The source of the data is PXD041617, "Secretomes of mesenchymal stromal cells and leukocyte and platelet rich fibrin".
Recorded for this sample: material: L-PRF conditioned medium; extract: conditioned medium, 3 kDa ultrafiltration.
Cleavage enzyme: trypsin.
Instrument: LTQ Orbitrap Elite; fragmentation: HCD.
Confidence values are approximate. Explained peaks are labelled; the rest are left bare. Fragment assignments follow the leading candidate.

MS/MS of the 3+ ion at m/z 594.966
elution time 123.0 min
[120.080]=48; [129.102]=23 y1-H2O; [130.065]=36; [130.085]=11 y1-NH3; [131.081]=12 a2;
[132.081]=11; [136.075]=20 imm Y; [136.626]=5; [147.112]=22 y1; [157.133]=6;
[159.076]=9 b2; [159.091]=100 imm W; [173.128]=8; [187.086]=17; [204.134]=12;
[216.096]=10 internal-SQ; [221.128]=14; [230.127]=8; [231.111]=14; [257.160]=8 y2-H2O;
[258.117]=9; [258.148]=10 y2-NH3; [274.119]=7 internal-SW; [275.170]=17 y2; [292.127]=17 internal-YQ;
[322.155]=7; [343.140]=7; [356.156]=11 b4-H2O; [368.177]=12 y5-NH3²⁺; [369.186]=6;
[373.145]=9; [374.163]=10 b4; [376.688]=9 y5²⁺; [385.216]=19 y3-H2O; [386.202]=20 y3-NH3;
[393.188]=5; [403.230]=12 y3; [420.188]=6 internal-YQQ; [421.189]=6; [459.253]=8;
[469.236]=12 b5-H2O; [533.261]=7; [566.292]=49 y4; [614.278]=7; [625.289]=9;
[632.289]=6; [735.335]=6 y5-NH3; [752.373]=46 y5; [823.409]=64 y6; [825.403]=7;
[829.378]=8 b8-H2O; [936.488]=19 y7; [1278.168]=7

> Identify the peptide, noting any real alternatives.
ASQSISSWLAWYQQK 0.99

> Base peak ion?
The signal at m/z 159.091 is annotated imm W: the immonium ion of tryptophan.

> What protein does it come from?
Immunoglobulin kappa variable 1-5 (IGKV1-5, P01602), residues 47 to 61.